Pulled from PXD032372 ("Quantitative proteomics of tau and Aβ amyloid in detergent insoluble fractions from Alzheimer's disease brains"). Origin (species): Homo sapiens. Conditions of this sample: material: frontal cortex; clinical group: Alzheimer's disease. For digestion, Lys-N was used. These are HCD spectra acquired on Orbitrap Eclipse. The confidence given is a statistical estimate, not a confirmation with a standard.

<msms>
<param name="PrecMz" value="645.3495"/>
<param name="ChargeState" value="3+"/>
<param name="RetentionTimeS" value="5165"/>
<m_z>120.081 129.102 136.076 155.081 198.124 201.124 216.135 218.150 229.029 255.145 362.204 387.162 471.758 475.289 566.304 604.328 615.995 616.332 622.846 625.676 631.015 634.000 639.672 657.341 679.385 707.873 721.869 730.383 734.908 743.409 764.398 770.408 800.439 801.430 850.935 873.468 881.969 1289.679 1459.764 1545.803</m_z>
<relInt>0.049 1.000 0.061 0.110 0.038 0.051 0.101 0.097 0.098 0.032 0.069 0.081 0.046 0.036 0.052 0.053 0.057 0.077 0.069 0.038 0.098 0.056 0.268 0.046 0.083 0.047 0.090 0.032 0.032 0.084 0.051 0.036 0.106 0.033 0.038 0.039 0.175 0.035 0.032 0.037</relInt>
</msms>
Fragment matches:
218.150,y2+ +KA
362.204,y4+ +GS
475.289,y5+ +L
604.328,y6+ +E
566.304,y10++
622.846,y11++ +L
679.385,y12++ +L
743.409,y13++ +Q
800.439,y14++ +N
881.969,y15++ +Y
1459.764,b11+
730.383,b11++
201.124,y2-NH3+
734.908,y13-NH3++
873.468,y15-NH3++
471.758,b7-NH3++
657.341,b10-NH3++
721.869,b11-NH3++
639.672,parent-NH3+++
198.124,internal-SK-H2O
216.135,internal-SK
136.076,imm(Y)
Potential peptides:
- (+43.01)-KYNQLLRIEEELGSKA: leaning, 80%
- K(+43.01)YNQLLRIEEELGSKA: doubtful, 5%
These differ only in where the modification sits.
Species: Homo sapiens